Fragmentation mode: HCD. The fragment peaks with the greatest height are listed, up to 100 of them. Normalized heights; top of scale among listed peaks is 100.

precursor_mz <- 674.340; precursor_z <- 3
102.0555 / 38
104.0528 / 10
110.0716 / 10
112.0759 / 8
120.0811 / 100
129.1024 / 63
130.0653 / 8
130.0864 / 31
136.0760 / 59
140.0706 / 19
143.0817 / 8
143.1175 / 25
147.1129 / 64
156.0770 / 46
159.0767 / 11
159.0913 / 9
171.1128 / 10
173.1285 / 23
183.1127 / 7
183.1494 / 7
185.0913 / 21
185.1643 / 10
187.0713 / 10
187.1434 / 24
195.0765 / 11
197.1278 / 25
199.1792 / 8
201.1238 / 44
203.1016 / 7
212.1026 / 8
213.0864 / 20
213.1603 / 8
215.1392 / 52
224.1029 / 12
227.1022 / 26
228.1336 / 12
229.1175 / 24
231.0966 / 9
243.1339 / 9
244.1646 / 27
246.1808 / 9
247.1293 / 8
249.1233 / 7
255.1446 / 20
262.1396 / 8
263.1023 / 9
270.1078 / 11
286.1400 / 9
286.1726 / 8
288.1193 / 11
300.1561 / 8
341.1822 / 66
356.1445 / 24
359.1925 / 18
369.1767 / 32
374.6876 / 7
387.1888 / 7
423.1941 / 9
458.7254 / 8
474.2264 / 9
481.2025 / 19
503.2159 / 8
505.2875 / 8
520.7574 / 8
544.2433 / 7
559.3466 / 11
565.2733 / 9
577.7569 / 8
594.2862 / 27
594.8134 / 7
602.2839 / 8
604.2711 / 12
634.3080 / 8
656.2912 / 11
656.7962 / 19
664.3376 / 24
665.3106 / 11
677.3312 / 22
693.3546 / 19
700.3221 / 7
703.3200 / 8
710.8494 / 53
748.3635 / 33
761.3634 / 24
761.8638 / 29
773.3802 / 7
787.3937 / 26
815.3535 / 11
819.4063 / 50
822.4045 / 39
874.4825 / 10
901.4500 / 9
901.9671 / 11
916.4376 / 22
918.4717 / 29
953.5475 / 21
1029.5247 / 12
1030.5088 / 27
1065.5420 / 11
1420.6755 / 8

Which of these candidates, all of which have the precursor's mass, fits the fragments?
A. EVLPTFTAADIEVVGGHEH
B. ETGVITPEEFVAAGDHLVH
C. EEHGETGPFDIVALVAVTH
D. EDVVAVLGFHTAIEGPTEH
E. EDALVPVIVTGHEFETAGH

It's B: ETGVITPEEFVAAGDHLVH. Matched ions (b and y): 2 for A, 15 for B, 3 for C, 1 for D and 1 for E.

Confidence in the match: firm, 99%
Fragment ions:
- a1, 102.06
- Imm-H, 110.07
- Imm-F, 120.08
- y1, 156.08
- a2, 203.10
- b2-H2O, 213.09
- b2, 231.10
- y2, 255.14
- b3-H2O, 270.11
- b3, 288.12
- int(PEE), 356.14
- a4, 359.19
- b4-H2O, 369.18
- y7^2, 374.69
- b4, 387.19
- int(GDHL), 423.19
- y4, 505.29
- y6, 677.33
- y13^2, 710.85
- y7, 748.36
- y14^2, 761.36
- y14^2 13C, 761.86
- y8, 819.41
- y9, 918.47
- y10, 1065.54
- y13, 1420.68